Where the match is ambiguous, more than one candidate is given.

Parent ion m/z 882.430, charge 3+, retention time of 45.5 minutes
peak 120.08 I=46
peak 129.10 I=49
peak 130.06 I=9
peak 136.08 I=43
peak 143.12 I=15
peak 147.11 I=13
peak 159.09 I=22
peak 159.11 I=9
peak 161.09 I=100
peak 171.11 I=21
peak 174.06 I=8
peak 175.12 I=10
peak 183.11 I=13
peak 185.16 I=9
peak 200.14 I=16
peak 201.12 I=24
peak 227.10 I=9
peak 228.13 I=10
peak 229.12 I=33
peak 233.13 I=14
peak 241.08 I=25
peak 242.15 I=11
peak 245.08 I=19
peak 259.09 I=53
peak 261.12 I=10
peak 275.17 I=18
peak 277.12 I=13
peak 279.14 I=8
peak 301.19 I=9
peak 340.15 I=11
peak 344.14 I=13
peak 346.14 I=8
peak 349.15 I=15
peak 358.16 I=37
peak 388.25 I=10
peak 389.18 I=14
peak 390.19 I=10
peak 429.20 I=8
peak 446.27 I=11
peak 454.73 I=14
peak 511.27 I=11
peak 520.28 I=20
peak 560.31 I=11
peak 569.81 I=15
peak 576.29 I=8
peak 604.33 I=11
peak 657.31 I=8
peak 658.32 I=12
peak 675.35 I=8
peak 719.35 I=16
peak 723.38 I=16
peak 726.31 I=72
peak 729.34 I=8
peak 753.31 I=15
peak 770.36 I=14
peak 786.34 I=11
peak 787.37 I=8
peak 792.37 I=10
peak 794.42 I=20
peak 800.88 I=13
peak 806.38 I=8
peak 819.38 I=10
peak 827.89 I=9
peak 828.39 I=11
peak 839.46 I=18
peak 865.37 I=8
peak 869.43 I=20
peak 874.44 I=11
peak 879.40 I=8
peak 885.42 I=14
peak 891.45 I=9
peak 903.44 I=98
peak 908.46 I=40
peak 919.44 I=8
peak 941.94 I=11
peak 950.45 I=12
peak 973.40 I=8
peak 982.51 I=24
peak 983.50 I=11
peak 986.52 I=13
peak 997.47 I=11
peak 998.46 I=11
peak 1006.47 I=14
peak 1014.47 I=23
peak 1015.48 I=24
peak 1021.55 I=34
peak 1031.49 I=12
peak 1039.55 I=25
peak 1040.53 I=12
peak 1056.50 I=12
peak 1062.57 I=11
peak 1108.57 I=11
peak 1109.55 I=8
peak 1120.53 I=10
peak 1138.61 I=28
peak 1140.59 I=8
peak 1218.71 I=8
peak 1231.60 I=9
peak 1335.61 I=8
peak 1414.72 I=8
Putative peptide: FAKVNYANISTNNYALDEVEEVAA
Assignment confidence: 90%
Chemical formula: C117H177N29O41
Intensity explained: 33%
Cleavages seen: 11 of 23
Observed mass: 2644.268 Da
Peak identities: imm F 120.08, imm Y 136.08, y2 161.09, y3-H2O 242.15, int(LDE-H2O) 340.15, int(DEV) 344.14, int(NYA) 349.15, int(LDE) 358.16, int(ALDE) 429.20, b4 446.27, b8²⁺ 454.73, b9²⁺ 511.27, b5 560.31, b13²⁺ 719.35, b6 723.38, b14-NH3²⁺ 792.37, b7 794.42, b14²⁺ 800.88, b15-NH3²⁺ 827.89, b15-NH3²⁺ isotope 828.39, b8-NH3 891.45, b8 908.46, b17-NH3²⁺ 941.94, b17²⁺ 950.45, b18-NH3²⁺ 1006.47, b9 1021.55, b10 1108.57, b20-NH3²⁺ 1120.53

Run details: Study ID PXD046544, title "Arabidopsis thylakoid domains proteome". Source species: Arabidopsis thaliana. Experimental condition: strain: Col-0; genotype: wild type; material: thylakoid stroma lamellae fraction. Peptides were generated by digestion with trypsin. Precursors were fragmented using HCD; instrument: Q Exactive.